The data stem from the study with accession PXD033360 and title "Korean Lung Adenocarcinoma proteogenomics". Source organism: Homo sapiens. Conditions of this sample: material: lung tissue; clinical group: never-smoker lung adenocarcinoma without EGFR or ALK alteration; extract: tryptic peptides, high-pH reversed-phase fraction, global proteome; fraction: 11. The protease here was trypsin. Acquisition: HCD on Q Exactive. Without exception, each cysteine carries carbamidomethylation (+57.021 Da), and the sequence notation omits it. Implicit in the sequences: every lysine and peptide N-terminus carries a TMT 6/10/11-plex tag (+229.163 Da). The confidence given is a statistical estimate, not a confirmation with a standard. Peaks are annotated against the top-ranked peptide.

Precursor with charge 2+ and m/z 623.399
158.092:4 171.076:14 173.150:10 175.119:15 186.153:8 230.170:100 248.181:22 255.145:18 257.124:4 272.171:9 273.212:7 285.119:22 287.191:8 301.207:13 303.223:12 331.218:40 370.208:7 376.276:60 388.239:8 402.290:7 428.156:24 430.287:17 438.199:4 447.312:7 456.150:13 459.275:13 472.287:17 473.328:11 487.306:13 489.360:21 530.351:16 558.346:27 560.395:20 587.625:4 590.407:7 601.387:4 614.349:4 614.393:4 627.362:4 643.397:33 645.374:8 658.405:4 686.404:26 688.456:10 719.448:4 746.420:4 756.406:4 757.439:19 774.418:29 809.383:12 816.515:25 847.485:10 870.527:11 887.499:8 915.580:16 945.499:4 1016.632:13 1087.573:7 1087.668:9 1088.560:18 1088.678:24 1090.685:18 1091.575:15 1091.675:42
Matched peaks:
376.28 y1
489.36 y2
560.40 y3
688.46 y4
816.52 y6
915.58 y7
331.22 b1
430.29 b2
487.31 b3
558.35 b4
686.40 b5
757.44 b6
870.53 b7
303.22 a1
402.29 a2
530.35 a4
658.41 a5
614.39 p-H2O 2+
257.12 internal-GAQ
230.17 whole tag
Interpretation: TVGAQALK
Confidence in the match: firm, 99%
PTMs: only the fixed ones
Theoretical neutral mass: 1244.7858 Da
Explained intensity: 46%
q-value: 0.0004